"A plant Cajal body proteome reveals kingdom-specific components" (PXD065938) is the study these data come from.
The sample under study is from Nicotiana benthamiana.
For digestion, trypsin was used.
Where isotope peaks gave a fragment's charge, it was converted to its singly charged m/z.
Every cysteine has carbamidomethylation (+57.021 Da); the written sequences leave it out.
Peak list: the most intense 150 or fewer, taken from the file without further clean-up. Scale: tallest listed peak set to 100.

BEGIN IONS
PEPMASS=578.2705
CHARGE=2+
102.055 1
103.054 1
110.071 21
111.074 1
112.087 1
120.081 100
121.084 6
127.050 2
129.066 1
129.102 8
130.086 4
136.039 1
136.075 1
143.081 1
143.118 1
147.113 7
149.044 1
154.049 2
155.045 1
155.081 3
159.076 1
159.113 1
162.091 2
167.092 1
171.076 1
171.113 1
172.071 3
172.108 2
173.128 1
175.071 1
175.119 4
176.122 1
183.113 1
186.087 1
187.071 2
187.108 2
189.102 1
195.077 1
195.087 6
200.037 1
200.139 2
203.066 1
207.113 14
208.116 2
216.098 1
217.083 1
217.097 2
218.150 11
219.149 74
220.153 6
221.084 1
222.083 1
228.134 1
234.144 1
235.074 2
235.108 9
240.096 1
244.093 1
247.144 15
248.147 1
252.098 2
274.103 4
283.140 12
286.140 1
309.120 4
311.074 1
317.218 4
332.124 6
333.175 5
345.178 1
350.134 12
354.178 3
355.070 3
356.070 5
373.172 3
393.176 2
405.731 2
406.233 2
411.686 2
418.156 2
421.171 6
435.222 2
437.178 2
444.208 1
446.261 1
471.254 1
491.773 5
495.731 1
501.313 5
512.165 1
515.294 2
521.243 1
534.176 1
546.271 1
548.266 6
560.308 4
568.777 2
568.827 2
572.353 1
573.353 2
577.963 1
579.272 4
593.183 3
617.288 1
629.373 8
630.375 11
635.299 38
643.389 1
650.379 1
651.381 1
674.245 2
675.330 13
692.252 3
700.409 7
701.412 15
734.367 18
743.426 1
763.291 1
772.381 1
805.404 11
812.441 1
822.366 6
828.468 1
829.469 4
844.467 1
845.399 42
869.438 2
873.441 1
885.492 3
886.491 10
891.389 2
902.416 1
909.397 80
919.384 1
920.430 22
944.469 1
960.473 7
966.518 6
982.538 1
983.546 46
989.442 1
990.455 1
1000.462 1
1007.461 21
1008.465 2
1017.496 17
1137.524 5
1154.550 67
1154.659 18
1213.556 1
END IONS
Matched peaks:
mz,ion
102.055,immonium E
120.081,immonium F
121.084,immonium F 13C
129.102,y1-H2O
130.086,y1-NH3
147.113,y1
200.139,y2-H2O
218.150,y2
219.149,a2
220.153,a2 13C
247.144,b2
248.147,b2 13C
317.218,y3
411.686,y7++
446.261,y4
495.731,y9-H2O++
546.271,parent-CH4SO++
560.308,y5
675.330,y6
822.366,y7
845.399,y8-CH4SO
891.389,y8-H2O
909.397,y8
944.469,y9-CH4SO
990.455,y9-H2O
Top candidate: FVSM(ox)DNEVAK [99%]
Mods: oxidation on M4
Monoisotopic mass: 1154.5278 Da
Intensity explained: 40%
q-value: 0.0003
Stretches of unproven order: F1-V2
Probably mixed in: FSDAVSSQDAK [z=2] - b2 235.108, y3 333.175, b3 350.134, b4 421.171, y5 548.266, y6 635.299, y7 734.367, y8 805.404, y9 920.430, y10 1007.461